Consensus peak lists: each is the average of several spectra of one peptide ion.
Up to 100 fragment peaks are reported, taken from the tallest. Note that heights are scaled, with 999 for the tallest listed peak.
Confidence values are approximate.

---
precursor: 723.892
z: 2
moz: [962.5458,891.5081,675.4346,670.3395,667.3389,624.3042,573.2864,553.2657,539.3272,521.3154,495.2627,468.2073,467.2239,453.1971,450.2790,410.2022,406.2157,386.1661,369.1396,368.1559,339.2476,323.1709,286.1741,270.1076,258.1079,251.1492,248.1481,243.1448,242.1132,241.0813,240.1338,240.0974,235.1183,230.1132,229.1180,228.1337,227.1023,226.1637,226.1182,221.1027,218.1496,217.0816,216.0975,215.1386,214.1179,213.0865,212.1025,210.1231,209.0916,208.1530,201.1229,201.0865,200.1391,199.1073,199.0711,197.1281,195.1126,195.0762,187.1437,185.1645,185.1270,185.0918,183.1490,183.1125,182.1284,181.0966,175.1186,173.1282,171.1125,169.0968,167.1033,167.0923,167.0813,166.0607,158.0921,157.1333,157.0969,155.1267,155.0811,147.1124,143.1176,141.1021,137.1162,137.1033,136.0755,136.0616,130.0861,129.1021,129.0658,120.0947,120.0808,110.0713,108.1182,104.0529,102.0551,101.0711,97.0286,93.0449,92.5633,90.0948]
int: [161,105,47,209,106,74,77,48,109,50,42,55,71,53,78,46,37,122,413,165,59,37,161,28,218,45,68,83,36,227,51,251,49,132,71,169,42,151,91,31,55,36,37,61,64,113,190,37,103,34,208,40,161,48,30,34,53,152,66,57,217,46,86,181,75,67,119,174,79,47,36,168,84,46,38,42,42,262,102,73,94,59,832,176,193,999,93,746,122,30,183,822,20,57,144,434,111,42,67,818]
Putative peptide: QEQVASEK(+8)AELAK(+8) - 0.99
PTMs: a heavy SILAC label on K8 and a heavy SILAC label on K13
Formula: C48[13C]12H103N13[15N]4O23
Matched intensity: 30%
Bonds covered: 9 of 12
Protein match: Phosphoenolpyruvate-protein phosphotransferase (ptsI, P08839)
Protein positions: 243-255
Order not fixed by the main ion series: Q1-E2, S6-E7, A9-E10
Fragment matches: 155.1267 [y1] | 226.1637 [y2] | 339.2476 [y3] | 539.3272 [y5] | 675.4346 [y6] | 891.5081 [y8] | 962.5458 [y9] | 258.1079 [b2] | 386.1661 [b3] | 137.1162 [y1-H2O] | 208.1530 [y2-H2O] | 450.2790 [y4-H2O] | 521.3154 [y5-H2O] | 240.0974 [b2-H2O] | 241.0813 [b2-NH3] | 368.1559 [b3-H2O] | 369.1396 [b3-NH3] | 467.2239 [b4-H2O] | 468.2073 [b4-NH3] | 101.0711 [a1] | 230.1132 [a2] | 102.0551 [E immonium]

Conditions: The sample originates from Escherichia coli. Spectra were acquired by HCD fragmentation.